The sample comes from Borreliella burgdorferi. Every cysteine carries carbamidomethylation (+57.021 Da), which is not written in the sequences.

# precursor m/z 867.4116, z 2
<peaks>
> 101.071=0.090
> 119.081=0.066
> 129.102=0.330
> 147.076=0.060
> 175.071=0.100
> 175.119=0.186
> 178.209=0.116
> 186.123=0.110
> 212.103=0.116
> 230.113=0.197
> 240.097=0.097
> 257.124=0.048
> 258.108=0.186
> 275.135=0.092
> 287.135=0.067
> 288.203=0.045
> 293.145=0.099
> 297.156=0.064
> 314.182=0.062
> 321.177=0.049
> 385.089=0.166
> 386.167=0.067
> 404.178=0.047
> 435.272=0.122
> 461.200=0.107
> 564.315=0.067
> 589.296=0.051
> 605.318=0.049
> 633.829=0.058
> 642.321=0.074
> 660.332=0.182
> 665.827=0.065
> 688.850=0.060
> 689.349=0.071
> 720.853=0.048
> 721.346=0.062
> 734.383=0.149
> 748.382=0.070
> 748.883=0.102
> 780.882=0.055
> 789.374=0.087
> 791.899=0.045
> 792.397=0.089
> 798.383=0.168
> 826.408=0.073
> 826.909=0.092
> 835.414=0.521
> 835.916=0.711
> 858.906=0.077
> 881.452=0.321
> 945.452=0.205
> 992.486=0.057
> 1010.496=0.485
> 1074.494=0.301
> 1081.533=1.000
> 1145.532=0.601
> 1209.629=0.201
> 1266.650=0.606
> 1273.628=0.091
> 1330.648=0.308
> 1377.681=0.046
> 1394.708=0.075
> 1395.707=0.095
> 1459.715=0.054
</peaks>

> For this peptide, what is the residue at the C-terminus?
The residue is arginine (R).

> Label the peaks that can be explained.
175.119,y1
288.203,y2
435.272,y3
564.315,y4
798.383,y6
945.452,y7
1074.494,y8
1145.532,y9
1273.628,y10
1330.648,y11
665.827,y11^2
175.071,b2
404.178,b4
461.200,b5
589.296,b6
660.332,b7
789.374,b8
734.383,y6-CH4SO
881.452,y7-CH4SO
1010.496,y8-CH4SO
1081.533,y9-CH4SO
1209.629,y10-CH4SO
1266.650,y11-CH4SO
633.829,y11-CH4SO^2
1394.708,y12-CH4SO
720.853,y12-H2O^2
721.346,y12-NH3^2
258.108,b3-H2O
386.167,b4-H2O
642.321,b7-H2O
147.076,a2
835.414,parent-CH4SO^2
858.906,parent-NH3^2
287.135,TQG internal
314.182,QGK internal
101.071,imm(Q)
835.916,parent-CH4SO^2+i
1395.707,y12-CH4SO+i

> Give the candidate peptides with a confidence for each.
SSTQGKAEFSM[+15.9949]EFLR [confident]

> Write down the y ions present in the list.
y1, y2, y3, y4, y6, y7, y8, y9, y10 and y11.

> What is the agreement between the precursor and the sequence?
Expected m/z 867.4118; deviation -0.2 ppm.